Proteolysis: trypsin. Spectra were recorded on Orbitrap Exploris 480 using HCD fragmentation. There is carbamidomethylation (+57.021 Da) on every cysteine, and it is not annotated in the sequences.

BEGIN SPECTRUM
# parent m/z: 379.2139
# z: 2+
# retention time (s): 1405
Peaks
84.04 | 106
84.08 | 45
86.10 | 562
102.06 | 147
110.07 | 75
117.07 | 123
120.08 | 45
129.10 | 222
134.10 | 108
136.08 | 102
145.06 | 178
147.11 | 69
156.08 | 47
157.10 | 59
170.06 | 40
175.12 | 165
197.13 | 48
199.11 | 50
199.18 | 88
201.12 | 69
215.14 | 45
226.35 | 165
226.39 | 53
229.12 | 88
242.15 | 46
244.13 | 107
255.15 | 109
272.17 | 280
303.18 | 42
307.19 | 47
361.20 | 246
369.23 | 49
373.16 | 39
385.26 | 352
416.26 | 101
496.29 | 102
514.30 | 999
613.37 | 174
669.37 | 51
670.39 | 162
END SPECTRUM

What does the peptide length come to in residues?
7 residues long.

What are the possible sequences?
1. SGVEIPR - confident

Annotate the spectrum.
84.04 → E-H2O immonium
86.10 → L/I immonium
102.06 → E immonium
117.07 → a2
129.10 → GV-CO internal
145.06 → b2
157.10 → GV internal
175.12 → y1
201.12 → VE-CO internal
229.12 → VE internal
244.13 → b3
255.15 → y2-NH3
272.17 → y2
307.19 → y5^2+
385.26 → y3
496.29 → y4-H2O
514.30 → y4
613.37 → y5
670.39 → y6

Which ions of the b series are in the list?
b2 and b3.

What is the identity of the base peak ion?
m/z 514.30 is due to y4, that is, the last 4 residues (EIPR), charge 1+.

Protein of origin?
Isoform 5 of Synaptotagmin-like protein 2 (SYTL2, Q9HCH5-7), residues 690 to 696; it is shared, with other genes numbering 1.